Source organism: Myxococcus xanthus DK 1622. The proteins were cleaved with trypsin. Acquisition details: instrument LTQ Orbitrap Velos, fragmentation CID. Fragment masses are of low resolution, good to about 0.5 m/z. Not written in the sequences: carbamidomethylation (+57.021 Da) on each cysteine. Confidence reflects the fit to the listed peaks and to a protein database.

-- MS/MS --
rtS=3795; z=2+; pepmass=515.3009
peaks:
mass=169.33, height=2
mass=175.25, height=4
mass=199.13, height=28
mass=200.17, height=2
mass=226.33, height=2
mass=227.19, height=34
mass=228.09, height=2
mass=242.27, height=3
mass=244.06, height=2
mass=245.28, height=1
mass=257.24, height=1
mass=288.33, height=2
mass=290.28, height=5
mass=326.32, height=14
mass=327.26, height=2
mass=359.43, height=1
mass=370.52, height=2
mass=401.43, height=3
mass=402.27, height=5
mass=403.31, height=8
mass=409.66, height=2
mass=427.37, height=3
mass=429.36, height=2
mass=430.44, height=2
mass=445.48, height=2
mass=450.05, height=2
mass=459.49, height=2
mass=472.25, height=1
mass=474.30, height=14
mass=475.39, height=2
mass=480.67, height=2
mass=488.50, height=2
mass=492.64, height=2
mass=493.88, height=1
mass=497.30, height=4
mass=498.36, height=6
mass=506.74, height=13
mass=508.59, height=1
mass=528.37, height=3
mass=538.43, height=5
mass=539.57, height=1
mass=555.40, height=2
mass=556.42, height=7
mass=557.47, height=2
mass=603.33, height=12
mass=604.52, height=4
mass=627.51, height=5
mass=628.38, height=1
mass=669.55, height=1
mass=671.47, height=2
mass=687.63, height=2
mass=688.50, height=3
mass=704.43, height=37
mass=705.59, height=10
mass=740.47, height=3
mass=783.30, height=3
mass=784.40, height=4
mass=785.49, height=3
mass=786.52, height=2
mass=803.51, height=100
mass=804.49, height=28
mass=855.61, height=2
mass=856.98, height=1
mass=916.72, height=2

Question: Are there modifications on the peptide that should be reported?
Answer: No, none to report.

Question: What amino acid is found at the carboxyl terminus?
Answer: Arginine (R).

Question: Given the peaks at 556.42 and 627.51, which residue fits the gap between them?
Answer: It works out to 71.09, which fits alanine (A) (residue mass 71.04).

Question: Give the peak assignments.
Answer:
175.25 → y1
199.13 → a2
227.19 → b2
290.28 → y2
326.32 → b3
402.27 → y7 2+
403.31 → y3
427.37 → b4
474.30 → y4
475.39 → y4 iso1
528.37 → a5
538.43 → b5-H2O
539.57 → b5-H2O iso1
556.42 → b5
557.47 → b5 iso1
603.33 → y5
604.52 → y5 iso1
627.51 → b6
628.38 → b6 iso1
704.43 → y6
705.59 → y6 iso1
740.47 → b7
803.51 → y7
804.49 → y7 iso1
916.72 → y8

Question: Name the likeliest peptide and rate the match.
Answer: LIVTEALDR
Reliability: near certain

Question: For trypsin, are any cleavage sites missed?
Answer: No missed sites.

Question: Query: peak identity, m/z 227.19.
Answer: The identity of the m/z 227.19 peak is b2: the first 2 residues (LI), charge 1+.